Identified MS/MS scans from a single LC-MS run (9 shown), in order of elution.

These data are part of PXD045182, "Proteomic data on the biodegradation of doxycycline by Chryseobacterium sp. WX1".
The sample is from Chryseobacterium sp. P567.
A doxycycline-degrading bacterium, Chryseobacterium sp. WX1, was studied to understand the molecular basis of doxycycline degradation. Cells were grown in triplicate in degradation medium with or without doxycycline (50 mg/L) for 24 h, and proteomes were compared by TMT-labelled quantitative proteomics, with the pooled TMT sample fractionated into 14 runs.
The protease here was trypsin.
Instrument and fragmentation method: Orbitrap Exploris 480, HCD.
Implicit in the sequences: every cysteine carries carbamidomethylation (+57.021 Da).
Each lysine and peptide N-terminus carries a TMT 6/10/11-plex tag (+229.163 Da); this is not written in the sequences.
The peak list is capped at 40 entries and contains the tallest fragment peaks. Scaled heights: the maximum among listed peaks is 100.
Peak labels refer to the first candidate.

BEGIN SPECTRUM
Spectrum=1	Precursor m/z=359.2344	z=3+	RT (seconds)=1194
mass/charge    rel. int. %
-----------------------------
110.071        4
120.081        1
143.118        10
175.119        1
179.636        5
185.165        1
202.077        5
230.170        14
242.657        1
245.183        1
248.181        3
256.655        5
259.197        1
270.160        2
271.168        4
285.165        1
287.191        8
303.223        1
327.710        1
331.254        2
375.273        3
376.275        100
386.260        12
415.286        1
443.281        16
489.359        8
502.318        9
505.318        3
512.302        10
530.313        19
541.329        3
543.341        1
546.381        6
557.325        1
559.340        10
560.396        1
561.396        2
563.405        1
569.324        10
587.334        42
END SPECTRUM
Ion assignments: 376.275 [y1], 587.334 [b5], 530.313 [b4], 443.281 [b3], 230.170 [intact tag], 386.260 [b2], 559.340 [a5], 569.324 [b5-H2O], 512.302 [b4-H2O], 502.318 [a4], 489.359 [y2], 287.191 [b1], 546.381 [y3], 245.183 [y2(2+)], 415.286 [a3], 259.197 [a1]
Best match: GVGSGIK
Estimated confidence: 90%
Mass error: +1.0 ppm; Intensity explained: 81%; Bonds covered: 6 of 6; Order not fixed by the main ion series: none

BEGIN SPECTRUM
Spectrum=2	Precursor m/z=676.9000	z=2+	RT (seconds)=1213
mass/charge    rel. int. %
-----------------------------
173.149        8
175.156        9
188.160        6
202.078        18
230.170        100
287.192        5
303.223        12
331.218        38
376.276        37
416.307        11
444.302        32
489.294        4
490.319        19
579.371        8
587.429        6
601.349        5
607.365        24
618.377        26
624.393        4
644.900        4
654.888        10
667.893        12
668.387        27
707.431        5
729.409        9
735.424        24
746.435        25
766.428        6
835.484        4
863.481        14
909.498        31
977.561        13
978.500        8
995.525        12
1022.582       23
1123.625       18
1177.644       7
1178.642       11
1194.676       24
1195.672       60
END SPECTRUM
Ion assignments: 230.170 [intact tag], 331.218 [b1], 376.276 [y1], 444.302 [b2], 909.498 [y5], 668.387 [prec-NH3(2+)], 618.377 [y3], 746.435 [y4], 607.365 [b3], 735.424 [b4], 1022.582 [y6], 490.319 [y2], 863.481 [b5], 303.223 [a1], 667.893 [prec-H2O(2+)], 416.307 [a2], 729.409 [y4-NH3], 579.371 [a3], 601.349 [y3-NH3], 707.431 [a4], 835.484 [a5]
Best match: TIYQQNK
Estimated confidence: 95%
Mass error: -0.8 ppm; Intensity explained: 68%; Bonds covered: 6 of 6; Order not fixed by the main ion series: none

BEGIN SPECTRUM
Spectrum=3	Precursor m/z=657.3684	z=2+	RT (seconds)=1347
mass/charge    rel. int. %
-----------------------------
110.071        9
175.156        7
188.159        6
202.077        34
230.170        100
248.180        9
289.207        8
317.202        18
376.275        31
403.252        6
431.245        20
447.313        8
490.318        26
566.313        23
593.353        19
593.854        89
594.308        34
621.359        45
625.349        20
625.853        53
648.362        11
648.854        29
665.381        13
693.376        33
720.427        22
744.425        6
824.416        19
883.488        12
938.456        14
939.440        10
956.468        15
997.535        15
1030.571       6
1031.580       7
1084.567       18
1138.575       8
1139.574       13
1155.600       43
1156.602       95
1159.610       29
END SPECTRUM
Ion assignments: 230.170 [intact tag], 621.359 [y3], 594.308 [b3], 693.376 [b4], 376.275 [y1], 648.854 [prec-NH3(2+)], 490.318 [y2], 566.313 [a3], 720.427 [y4], 431.245 [b2], 824.416 [b5], 317.202 [b1], 997.535 [y6], 938.456 [b6], 665.381 [a4], 883.488 [y5], 648.362 [prec-H2O(2+)], 289.207 [a1], 403.252 [a2]
Best match: SNYVMNK
Estimated confidence: 95%
Mass error: +0.6 ppm; Intensity explained: 49%; Bonds covered: 6 of 6; Order not fixed by the main ion series: none

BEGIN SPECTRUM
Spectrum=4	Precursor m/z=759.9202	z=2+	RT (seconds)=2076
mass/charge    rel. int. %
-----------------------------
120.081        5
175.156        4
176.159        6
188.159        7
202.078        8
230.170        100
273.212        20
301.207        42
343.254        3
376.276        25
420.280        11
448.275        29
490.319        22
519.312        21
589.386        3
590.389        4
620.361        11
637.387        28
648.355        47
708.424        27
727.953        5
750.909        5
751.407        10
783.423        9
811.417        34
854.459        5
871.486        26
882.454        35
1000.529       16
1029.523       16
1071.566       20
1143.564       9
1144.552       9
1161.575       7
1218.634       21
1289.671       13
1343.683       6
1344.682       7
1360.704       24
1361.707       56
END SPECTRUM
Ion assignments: 230.170 [intact tag], 648.355 [b4], 301.207 [b1], 882.454 [b6], 811.417 [b5], 448.275 [b2], 637.387 [y3], 708.424 [y4], 871.486 [y5], 376.276 [y1], 490.319 [y2], 1218.634 [y8], 519.312 [b3], 273.212 [a1], 1071.566 [y7], 1029.523 [b7], 1000.529 [y6], 420.280 [a2], 620.361 [y3-NH3], 751.407 [prec-NH3(2+)], 783.423 [a5], 1143.564 [b8], 120.081 [immonium F], 750.909 [prec-H2O(2+)], 854.459 [y5-NH3]
Best match: AFAEYAFNK
Estimated confidence: 99%
Mass error: -1.7 ppm; Intensity explained: 79%; Bonds covered: 8 of 8; Order not fixed by the main ion series: none

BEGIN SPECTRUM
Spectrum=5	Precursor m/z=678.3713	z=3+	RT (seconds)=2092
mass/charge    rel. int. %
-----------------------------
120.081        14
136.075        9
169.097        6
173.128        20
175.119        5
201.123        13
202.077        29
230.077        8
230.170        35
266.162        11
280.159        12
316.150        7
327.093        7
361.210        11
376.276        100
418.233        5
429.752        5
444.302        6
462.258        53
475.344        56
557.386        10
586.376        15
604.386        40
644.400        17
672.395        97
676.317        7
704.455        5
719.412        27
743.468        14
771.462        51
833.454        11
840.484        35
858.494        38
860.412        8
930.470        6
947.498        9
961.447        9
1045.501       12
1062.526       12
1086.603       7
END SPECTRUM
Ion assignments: 376.276 [y1], 672.395 [b4], 475.344 [y2], 462.258 [b2], 771.462 [b5], 604.386 [y3], 858.494 [b6], 230.170 [intact tag], 840.484 [b6-H2O], 719.412 [y4], 173.128 [internal-SI-CO], 644.400 [a4], 586.376 [y3-H2O], 743.468 [a5], 201.123 [internal-SI], 1045.501 [y7-NH3], 1062.526 [y7], 833.454 [y5], 361.210 [b1], 947.498 [y6], 230.077 [internal-DN], 316.150 [internal-SID], 1086.603 [b8], 930.470 [y6-NH3]
Best match: MTPLVSIDNNDEVK
Estimated confidence: 99%
Mass error: +0.2 ppm; Intensity explained: 82%; Bonds covered: 12 of 13; Order not fixed by the main ion series: P3-L4

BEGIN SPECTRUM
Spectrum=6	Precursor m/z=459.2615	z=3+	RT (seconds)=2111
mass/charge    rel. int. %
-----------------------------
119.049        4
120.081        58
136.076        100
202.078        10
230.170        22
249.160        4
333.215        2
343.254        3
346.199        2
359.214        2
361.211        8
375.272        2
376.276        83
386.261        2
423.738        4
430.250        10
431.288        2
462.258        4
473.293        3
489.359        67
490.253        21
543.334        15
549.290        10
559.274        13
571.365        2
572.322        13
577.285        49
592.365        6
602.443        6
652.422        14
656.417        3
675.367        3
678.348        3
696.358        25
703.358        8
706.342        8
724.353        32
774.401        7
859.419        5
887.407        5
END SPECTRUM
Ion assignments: 136.076 [immonium Y], 376.276 [y1], 489.359 [y2], 120.081 [immonium F], 577.285 [b3], 724.353 [b4], 696.358 [a4], 230.170 [intact tag], 490.253 [b2], 652.422 [y3], 559.274 [b3-H2O], 549.290 [a3], 361.211 [b1], 706.342 [b4-H2O], 462.258 [a2], 333.215 [a1]
Best match: MESFYLK
Estimated confidence: 90%
Mass error: +0.3 ppm; Intensity explained: 81%; Bonds covered: 6 of 6; Order not fixed by the main ion series: none

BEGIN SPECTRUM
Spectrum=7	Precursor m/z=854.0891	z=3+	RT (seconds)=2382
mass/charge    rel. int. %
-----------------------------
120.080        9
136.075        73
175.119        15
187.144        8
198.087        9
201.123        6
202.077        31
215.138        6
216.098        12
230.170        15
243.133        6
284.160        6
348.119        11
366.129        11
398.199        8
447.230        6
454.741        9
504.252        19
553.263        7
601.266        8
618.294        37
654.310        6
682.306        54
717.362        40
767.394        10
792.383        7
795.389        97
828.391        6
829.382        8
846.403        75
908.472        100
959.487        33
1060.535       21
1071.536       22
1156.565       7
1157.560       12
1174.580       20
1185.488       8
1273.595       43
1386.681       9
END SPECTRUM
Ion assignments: 908.472 [b5], 795.389 [b4], 846.403 [y9], 136.075 [immonium Y], 682.306 [b3], 1273.595 [b8], 717.362 [y8], 618.294 [y7], 959.487 [y10], 1071.536 [b6], 1060.535 [y11], 1174.580 [y12], 504.252 [y6], 175.119 [y1], 230.170 [intact tag], 1157.560 [y12-NH3], 216.098 [internal-NT], 366.129 [internal-YSD], 348.119 [internal-YSD-H2O], 767.394 [a4], 198.087 [internal-NT-H2O], 1386.681 [b9], 601.266 [y7-NH3], 187.144 [internal-TI-CO], 829.382 [y9-NH3], 553.263 [b2], 1156.565 [y12-H2O], 828.391 [y9-H2O], 654.310 [a3], 215.138 [internal-TI], 447.230 [y5], 243.133 [internal-EI]
Best match: YCEIIYSDLNTIEVNGGGSAR
Estimated confidence: 99%
Mass error: -0.9 ppm; Intensity explained: 91%; Bonds covered: 15 of 20; Order not fixed by the main ion series: Y1-C2, S7-D8, G17-A20

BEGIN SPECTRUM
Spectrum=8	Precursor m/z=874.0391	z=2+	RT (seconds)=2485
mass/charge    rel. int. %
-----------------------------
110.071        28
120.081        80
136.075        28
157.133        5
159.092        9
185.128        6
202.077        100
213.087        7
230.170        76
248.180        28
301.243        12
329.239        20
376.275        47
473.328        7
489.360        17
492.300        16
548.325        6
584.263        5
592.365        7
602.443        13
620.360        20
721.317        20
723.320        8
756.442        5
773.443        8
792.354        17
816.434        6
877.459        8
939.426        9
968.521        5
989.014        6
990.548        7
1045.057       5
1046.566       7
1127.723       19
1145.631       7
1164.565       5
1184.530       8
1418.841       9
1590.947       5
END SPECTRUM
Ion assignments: 230.170 [intact tag], 376.275 [y1], 136.075 [immonium Y], 620.360 [b3], 329.239 [b1], 1127.723 [y8], 489.360 [y2], 492.300 [b2], 602.443 [y3], 301.243 [a1], 1418.841 [y10], 592.365 [a3], 1046.566 [b7], 1145.631 [b8]
Best match: VYQPSELVILK
Estimated confidence: 90%
Mass error: -3.5 ppm; Intensity explained: 43%; Bonds covered: 7 of 10; Order not fixed by the main ion series: P4-L7

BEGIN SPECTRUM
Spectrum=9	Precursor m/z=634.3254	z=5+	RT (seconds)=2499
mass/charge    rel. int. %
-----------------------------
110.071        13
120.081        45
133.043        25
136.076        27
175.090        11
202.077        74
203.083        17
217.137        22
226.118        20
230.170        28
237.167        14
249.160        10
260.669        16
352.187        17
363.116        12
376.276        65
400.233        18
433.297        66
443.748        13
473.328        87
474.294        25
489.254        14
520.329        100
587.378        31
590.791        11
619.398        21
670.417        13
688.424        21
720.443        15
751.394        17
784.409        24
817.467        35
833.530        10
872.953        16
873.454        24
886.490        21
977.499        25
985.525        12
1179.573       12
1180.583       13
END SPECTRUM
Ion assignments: 520.329 [y3], 433.297 [y2], 376.276 [y1], 817.467 [b5], 587.378 [b3], 230.170 [intact tag], 133.043 [immonium C(cam)], 474.294 [b2], 977.499 [b6], 873.454 [y15(2+) 13C], 688.424 [b4], 619.398 [y4], 751.394 [y12(2+)], 203.083 [internal-MA], 872.953 [y15(2+)], 260.669 [y3(2+)], 720.443 [y5], 1180.583 [b8 13C], 670.417 [b4-H2O], 110.071 [immonium H], 1179.573 [b8], 363.116 [internal-CMA], 175.090 [internal-MA-CO], 833.530 [y6]
Best match: MILTECMAMIGSVSNSDHQLTVSGK
Estimated confidence: 99%
Mass error: +0.2 ppm; Intensity explained: 60%; Bonds covered: 14 of 24; Order not fixed by the main ion series: M1-I2, M7-A8, M9-I10, G11-V13, S14-Q19